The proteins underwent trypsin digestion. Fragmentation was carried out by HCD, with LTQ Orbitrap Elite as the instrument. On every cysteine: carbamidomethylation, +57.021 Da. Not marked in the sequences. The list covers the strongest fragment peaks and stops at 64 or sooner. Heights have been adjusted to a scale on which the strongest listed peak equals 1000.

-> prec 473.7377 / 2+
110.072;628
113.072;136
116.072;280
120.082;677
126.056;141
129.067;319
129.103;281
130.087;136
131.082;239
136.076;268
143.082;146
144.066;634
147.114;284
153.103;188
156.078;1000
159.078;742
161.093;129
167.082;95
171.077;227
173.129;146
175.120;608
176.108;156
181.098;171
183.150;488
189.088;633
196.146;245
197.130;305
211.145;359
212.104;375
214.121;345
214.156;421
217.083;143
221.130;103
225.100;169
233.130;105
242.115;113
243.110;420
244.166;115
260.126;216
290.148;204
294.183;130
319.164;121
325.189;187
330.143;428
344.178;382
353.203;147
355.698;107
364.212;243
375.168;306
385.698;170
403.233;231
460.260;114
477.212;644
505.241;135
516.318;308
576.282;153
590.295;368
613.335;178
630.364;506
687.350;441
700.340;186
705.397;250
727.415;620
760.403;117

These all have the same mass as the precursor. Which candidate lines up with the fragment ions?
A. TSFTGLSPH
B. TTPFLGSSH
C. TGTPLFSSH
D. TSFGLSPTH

Final answer: C, TGTPLFSSH.

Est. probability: 0.99
Ions assigned: {"immonium H": 110.072, "immonium F": 120.082, "a2": 131.082, "y1": 156.078, "b2": 159.078, "y2-H2O": 225.100, "b3-H2O": 242.115, "y2": 243.110, "b3": 260.126, "y3": 330.143, "y6++": 344.178, "y7-H2O++": 385.698, "y4": 477.212, "y5": 590.295, "y6": 687.350}